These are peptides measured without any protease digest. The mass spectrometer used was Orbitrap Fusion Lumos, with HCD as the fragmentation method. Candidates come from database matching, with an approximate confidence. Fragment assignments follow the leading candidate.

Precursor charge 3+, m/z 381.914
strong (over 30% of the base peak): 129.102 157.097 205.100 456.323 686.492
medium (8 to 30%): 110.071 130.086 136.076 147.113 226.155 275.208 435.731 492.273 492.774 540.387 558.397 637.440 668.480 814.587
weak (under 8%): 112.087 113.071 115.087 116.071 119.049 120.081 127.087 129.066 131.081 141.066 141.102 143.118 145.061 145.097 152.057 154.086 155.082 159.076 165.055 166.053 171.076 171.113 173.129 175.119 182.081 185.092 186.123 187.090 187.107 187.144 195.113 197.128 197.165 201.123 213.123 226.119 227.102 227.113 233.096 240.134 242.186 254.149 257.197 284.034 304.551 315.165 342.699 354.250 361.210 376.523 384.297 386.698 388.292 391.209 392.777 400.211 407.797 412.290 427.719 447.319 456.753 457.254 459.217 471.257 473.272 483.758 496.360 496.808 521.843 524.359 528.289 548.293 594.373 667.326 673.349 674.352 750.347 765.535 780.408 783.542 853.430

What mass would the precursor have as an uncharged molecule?
It comes to 1142.720 Da, via (m/z − 1.00728) × 3.

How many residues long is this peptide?
Peptide length = 10 residues.

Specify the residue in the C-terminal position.
Lysine, written K.

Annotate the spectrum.
mz,ion
147.113,y1+ +K
275.208,y2+ +K
388.292,y3+ +L
558.397,y5+ +GI
686.492,y6+ +K
814.587,y7+ +K
407.797,y7++
456.323,y8++ +P
304.551,y8+++
521.843,y9++ +M
233.096,b2+ +TM
129.102,y1-H2O+
130.086,y1-NH3+
257.197,y2-H2O+
205.100,a2+
354.250,internal PKK
412.290,internal KGIL
524.359,internal PKKGI
637.440,internal PKKGIL

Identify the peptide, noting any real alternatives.
#1 TMPKKGILKK (99%)